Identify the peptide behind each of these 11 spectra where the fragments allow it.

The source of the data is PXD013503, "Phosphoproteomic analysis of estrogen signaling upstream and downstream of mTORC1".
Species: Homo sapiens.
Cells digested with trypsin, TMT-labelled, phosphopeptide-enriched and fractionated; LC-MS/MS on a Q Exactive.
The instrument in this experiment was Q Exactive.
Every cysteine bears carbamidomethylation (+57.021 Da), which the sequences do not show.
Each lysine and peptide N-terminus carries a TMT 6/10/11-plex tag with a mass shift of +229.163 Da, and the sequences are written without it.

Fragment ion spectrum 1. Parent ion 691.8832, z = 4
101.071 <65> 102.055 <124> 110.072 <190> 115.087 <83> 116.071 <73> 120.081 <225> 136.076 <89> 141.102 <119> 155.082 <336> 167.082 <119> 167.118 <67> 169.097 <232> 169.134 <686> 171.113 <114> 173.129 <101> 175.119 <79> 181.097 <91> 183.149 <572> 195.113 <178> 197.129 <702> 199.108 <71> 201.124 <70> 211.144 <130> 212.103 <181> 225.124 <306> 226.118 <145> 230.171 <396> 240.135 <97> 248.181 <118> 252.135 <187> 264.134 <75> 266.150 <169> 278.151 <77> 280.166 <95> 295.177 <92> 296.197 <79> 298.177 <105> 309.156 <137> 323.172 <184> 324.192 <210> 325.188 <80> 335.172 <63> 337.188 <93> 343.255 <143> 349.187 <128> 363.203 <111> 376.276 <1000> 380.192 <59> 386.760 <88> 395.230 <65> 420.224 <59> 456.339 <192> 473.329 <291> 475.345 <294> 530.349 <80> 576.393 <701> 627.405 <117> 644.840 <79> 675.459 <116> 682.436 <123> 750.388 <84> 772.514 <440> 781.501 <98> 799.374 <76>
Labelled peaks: 376.276 y1; 475.345 y2; 576.393 y3; 675.459 y4; 772.514 y5; 386.760 y5++; 343.255 b1; 456.339 b2; 682.436 b4; 781.501 b5; 799.374 b12++; 644.840 b10-H3PO4++; 750.388 b12-H3PO4++; 280.166 PVT-H2O internal; 298.177 PVT internal; 325.188 PNL internal; 102.055 imm E; 110.072 imm H; 230.171 tag ion
Peptide call: LLPEVHEDGS(ph)PNLAPIPVTVK isolated at M+1
Assignment confidence: almost certain

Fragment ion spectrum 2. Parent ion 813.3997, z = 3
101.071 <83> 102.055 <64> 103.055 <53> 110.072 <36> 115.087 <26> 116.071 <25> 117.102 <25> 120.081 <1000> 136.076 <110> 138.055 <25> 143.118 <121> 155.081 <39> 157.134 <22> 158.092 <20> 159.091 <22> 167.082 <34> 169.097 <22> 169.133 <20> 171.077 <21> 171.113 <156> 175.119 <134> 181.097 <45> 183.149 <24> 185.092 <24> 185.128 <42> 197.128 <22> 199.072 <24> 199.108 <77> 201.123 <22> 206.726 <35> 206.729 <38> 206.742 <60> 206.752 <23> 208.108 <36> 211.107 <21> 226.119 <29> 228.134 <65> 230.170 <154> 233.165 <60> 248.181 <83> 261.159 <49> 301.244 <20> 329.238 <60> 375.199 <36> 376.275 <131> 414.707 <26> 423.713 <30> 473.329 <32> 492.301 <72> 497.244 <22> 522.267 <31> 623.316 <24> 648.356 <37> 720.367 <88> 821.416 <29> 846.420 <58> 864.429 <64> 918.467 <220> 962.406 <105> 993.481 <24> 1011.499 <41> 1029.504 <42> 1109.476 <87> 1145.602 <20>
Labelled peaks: 175.119 y1; 375.199 y3; 522.267 y4; 623.316 y5; 720.367 y6; 821.416 y7; 918.467 y8; 1145.602 y10; 329.238 b1; 492.301 b2; 962.406 b6; 1109.476 b7; 158.092 y1-NH3; 1029.504 y9-NH3; 648.356 b4-H3PO4; 864.429 b6-H3PO4; 1011.499 b7-H3PO4; 301.244 a1; 143.118 AV-CO internal; 157.134 LA-CO internal; 171.113 AV internal; 181.097 PT-H2O internal; 185.128 LA internal; 199.108 PT internal; 226.119 QP internal; 228.134 VQ internal; 233.165 FL-CO internal; 261.159 FL internal; 101.071 imm Q; 102.055 imm E; 120.081 imm F; 136.076 imm Y; 230.170 tag ion
Peptide call: VYSS(ph)SEFLAVQPTPTFAER
Assignment confidence: about even
Other possibilities: VYS(ph)SSEFLAVQPTPTFAER [less likely]; VYSSS(ph)EFLAVQPTPTFAER [less likely]
The fragments leave the site open.

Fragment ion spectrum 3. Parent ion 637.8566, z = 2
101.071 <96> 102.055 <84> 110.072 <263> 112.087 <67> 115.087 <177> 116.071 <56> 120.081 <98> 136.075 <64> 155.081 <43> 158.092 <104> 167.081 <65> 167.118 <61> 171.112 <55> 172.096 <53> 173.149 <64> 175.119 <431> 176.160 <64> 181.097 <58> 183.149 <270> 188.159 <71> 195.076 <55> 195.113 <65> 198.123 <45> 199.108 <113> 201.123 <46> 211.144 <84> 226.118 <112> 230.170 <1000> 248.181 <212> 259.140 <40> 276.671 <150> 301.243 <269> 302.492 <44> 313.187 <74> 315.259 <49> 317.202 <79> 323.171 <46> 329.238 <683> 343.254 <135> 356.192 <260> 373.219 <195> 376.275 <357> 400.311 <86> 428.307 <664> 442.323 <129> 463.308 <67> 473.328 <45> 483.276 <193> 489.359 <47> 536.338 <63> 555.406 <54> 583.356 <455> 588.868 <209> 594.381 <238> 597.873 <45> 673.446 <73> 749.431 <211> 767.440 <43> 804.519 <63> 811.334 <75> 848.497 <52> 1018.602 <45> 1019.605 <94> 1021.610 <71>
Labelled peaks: 175.119 y1; 373.219 y3; 583.356 y5; 329.238 b1; 428.307 b2; 158.092 y1-NH3; 259.140 y2-NH3; 356.192 y3-NH3; 749.431 y7-H3PO4; 848.497 y8-H3PO4; 594.381 b4-H3PO4; 804.519 b6-H3PO4; 301.243 a1; 400.311 a2; 588.868 precursor-H3PO4++; 171.112 PT-CO internal; 181.097 PT-H2O internal; 183.149 PL-CO internal; 199.108 PT internal; 211.144 PL internal; 112.087 imm R-NH3; 230.170 tag ion
Peptide call: VVPS(ph)PLPTR
Assignment confidence: almost certain

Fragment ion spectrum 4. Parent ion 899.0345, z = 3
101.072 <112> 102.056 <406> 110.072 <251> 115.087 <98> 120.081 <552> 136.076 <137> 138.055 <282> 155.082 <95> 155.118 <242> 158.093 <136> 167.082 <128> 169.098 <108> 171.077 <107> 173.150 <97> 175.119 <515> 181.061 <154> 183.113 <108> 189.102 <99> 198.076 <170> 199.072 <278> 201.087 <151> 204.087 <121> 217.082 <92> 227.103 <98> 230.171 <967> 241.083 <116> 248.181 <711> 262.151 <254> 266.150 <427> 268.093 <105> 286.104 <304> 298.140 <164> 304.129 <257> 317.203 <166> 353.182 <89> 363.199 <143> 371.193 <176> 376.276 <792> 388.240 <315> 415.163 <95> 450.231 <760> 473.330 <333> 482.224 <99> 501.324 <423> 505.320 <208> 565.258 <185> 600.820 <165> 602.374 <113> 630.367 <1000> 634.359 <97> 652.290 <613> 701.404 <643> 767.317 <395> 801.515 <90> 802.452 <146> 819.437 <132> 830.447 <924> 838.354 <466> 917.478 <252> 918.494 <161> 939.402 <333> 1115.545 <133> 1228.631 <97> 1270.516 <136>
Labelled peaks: -
Peptide call: no reliable match

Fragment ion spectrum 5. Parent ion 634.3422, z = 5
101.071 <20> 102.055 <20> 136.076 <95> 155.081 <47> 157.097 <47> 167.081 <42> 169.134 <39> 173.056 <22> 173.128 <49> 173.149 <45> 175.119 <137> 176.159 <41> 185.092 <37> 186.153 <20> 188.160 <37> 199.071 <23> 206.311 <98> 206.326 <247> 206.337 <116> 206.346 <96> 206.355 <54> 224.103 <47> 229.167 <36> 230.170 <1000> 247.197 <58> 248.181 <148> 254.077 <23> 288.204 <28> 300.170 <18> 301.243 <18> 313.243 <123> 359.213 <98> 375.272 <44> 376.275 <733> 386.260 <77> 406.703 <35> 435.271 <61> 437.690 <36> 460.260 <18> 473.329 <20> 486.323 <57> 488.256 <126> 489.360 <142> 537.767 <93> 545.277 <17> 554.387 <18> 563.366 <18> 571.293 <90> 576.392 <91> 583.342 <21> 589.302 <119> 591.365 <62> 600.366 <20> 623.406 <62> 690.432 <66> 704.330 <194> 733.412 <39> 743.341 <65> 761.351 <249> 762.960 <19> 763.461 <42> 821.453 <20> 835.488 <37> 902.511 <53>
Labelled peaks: -
Peptide call: no reliable match

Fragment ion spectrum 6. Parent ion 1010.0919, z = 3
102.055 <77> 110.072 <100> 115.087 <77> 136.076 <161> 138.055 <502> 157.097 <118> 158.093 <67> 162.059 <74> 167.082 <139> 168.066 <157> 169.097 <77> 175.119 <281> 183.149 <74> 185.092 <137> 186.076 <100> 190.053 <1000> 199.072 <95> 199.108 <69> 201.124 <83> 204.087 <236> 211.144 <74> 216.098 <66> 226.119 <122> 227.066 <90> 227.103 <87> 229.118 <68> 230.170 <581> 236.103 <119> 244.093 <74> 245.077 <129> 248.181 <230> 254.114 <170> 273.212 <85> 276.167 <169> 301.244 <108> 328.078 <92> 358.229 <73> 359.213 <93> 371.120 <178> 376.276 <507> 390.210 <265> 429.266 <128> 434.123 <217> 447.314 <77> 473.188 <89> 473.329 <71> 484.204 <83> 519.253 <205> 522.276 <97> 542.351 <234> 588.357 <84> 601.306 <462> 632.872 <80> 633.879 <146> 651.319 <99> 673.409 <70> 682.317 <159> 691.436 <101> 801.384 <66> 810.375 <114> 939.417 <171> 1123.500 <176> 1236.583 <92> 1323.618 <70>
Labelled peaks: -
Peptide call: no confident match

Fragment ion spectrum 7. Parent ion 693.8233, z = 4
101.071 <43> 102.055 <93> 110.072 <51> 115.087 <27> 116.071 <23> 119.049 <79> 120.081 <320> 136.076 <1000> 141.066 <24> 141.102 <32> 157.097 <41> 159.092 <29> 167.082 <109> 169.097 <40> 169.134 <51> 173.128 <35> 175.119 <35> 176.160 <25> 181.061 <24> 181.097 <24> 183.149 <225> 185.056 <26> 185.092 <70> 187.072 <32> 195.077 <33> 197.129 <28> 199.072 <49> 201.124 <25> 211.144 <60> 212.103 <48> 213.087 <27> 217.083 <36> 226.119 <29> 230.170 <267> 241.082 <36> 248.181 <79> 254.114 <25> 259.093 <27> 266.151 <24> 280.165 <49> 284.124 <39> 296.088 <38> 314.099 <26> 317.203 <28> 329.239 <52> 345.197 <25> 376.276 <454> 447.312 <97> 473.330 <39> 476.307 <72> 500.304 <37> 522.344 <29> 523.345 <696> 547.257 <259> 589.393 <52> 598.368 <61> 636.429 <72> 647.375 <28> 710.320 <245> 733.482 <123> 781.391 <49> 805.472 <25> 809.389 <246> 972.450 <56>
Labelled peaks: -
Peptide call: unassigned

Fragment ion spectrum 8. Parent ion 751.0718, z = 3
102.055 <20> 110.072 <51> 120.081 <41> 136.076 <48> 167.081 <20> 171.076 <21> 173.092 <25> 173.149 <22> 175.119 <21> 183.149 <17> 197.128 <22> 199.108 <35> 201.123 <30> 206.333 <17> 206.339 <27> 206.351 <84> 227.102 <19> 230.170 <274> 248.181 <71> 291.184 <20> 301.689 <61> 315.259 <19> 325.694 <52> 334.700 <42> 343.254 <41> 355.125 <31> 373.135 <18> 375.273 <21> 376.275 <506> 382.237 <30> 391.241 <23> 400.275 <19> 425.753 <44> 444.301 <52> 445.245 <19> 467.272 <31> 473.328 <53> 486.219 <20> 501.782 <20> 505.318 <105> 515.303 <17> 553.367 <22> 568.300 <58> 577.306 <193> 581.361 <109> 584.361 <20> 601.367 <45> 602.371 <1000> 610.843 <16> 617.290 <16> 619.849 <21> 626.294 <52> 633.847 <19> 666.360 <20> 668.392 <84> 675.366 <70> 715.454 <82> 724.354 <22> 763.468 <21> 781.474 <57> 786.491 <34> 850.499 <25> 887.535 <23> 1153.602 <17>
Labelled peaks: 376.275 y1; 505.318 y2; 602.371 y3; 301.689 y3++; 715.454 y4; 786.491 y5; 887.535 y6; 343.254 b1; 444.301 b2; 581.361 b3; 291.184 b3++; 668.392 b4; 334.700 b4++; 781.474 b5; 391.241 b5++; 626.294 b9++; 584.361 y3-H2O; 325.694 b4-H2O++; 763.468 b5-H2O; 382.237 b5-H2O++; 850.499 b6-H3PO4; 425.753 b6-H3PO4++; 1153.602 b9-H3PO4; 577.306 b9-H3PO4++; 617.290 b9-H2O++; 633.847 b10-H3PO4++; 724.354 b11-H2O++; 315.259 a1; 553.367 a3; 173.092 TA internal; 199.108 PE-CO internal; 201.123 SL internal; 227.102 PE internal; 102.055 imm E; 110.072 imm H; 230.170 tag ion
Peptide call: LTHSLS(ph)TSDITAIPEK
Assignment confidence: highly likely
Other possibilities: LTHSLSTS(ph)DITAIPEK [less likely]
The fragments leave the site open.

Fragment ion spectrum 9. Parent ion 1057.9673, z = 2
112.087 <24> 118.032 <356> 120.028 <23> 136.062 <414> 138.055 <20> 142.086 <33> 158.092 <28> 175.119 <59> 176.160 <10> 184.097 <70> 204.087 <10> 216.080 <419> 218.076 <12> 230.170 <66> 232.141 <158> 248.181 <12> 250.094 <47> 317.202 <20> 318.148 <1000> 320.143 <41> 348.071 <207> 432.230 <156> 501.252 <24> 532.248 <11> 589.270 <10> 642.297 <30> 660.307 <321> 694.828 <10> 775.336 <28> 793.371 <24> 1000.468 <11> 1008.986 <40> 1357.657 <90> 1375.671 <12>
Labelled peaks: 175.119 y1; 232.141 y2; 532.248 y5; 589.270 y6; 660.307 y7; 775.336 y8; 317.202 b1; 432.230 b2; 158.092 y1-NH3; 642.297 y7-H2O; 793.371 y16-H3PO4++; 501.252 b3-H3PO4; 1357.657 b11-H3PO4; 1008.986 precursor-H3PO4++; 112.087 imm R-NH3; 230.170 tag ion
Peptide call: SDS(ph)RAQAVSEDAGGNEGR
Assignment confidence: more likely than not
Other possibilities: SDSRAQAVS(ph)EDAGGNEGR [less likely]
The fragments leave the site open.

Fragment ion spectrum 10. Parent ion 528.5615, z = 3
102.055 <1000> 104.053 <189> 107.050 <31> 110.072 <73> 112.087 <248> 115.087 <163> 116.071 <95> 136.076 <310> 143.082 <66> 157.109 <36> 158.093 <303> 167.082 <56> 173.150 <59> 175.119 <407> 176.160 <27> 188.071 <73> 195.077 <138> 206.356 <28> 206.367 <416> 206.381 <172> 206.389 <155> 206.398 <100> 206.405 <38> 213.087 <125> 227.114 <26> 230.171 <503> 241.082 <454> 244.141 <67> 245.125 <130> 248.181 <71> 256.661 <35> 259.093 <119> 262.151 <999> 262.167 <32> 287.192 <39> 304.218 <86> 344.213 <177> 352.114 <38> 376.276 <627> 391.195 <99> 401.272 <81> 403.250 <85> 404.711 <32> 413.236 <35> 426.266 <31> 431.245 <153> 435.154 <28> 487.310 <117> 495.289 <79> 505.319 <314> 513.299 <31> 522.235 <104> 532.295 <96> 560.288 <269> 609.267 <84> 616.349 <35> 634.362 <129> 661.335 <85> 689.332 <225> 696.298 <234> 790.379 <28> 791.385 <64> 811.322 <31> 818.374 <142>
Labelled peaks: 175.119 y1; 262.151 y2; 391.195 y3; 522.235 y4; 609.267 y5; 696.298 y6; 811.322 y7; 287.192 b1; 157.109 y1-H2O; 158.093 y1-NH3; 244.141 y2-H2O; 245.125 y2-NH3; 426.266 b2-NH3; 256.661 b3-H3PO4++; 435.154 SSME internal; 102.055 imm E; 104.053 imm M; 112.087 imm R-NH3; 136.076 imm Y; 230.171 tag ion
Peptide call: GRS(ph)YDSSMESR
Assignment confidence: about even
Other possibilities: GRSY(ph)DSSMESR [less likely]; GRSYDS(ph)SMESR [less likely]
The fragments leave the site open.

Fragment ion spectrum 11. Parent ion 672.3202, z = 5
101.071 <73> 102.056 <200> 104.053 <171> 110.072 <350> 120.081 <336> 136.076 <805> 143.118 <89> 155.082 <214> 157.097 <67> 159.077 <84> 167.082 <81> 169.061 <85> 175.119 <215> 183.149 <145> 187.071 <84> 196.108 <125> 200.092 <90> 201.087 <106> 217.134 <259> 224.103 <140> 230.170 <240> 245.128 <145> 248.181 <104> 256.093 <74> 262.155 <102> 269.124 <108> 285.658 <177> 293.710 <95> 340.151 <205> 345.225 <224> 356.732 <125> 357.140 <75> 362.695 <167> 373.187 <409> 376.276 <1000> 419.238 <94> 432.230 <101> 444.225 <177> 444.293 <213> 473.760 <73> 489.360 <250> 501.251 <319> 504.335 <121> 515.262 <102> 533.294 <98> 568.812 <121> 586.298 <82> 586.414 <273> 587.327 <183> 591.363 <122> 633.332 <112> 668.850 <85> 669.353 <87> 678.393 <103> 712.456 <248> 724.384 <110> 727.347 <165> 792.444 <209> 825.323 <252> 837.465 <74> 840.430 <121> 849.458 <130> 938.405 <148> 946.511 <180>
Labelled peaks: -
Peptide call: unknown